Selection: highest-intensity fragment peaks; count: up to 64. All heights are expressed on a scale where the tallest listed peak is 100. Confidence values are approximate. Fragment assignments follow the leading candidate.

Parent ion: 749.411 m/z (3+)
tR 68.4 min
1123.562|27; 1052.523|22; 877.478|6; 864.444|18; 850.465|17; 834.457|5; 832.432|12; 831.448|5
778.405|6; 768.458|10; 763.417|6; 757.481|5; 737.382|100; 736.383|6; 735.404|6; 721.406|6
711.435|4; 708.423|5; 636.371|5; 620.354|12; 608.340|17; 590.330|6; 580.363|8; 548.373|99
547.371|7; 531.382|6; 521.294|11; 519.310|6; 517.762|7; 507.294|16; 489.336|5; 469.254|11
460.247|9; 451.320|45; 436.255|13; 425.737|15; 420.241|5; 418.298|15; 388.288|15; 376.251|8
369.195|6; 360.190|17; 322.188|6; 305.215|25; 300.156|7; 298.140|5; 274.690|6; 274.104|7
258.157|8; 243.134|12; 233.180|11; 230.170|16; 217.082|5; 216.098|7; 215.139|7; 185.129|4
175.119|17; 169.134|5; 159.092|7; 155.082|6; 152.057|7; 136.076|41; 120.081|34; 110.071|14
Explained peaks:
- b(4), 737.38
- y(2), 548.37
- y(1), 451.32
- Imm-Y, 136.08
- b(8), 1123.56
- whole tag, 305.22
- b(7), 1052.52
- b(3), 608.34
- b(5), 850.47
- b(2), 507.29
- b(1), 436.26
- int(EL), 243.13
- y(4), 768.46
- int(EL-CO), 215.14
- int(DAI), 300.16
- int(SDA), 274.10
- b(3)-H2O, 590.33
- y(2)++, 274.69
- int(AI), 185.13
- y(3), 711.44
Possible peptides:
#1 (+304.21)-MATELSDAILEGYPK(+304.21) [confident]
Elemental formula: C88[13C]14H166N18[15N]4O31S | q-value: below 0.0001 | Protein's organism: Homo sapiens | Observed mass: 2245.211 Da | Order not shown by the fragments: S6-D7, I9-E11

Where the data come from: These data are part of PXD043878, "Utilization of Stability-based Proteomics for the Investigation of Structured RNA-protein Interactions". The sample material stems from Homo sapiens. The protein sample was treated with trypsin for digestion. The mass spectrometer used was Orbitrap Exploris 480, with HCD as the fragmentation method.